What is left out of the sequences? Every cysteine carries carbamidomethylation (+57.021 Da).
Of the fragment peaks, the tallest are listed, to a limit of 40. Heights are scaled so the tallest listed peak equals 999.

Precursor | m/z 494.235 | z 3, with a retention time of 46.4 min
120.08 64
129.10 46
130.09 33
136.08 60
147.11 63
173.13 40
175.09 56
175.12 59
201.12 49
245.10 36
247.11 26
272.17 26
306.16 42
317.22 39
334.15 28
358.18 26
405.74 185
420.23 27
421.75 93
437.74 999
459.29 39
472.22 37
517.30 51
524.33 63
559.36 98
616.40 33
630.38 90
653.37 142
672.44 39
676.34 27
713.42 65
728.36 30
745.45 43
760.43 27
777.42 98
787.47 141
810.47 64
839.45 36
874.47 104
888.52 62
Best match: YPDVITGM[Oxidation]HFER (60%)
Peaks accounted for:
* 120.08 = Imm-F
* 136.08 = Imm-Y
* 175.12 = y1
* 728.36 = b7-H2O
Likely co-fragmented peptide: IPM[Oxidation]IAEGLK [z=2] - y1 147.11, y3 317.22, b3 358.18, y5 517.30, y6 630.38, y7 777.42, y8 874.47

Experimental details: Material from Moorella thermoacetica ATCC 39073 was analysed. Conditions of this sample: strain: ATCC 39073. Protein cleavage by trypsin. Instrument: Orbitrap Fusion Lumos (fragmentation by HCD).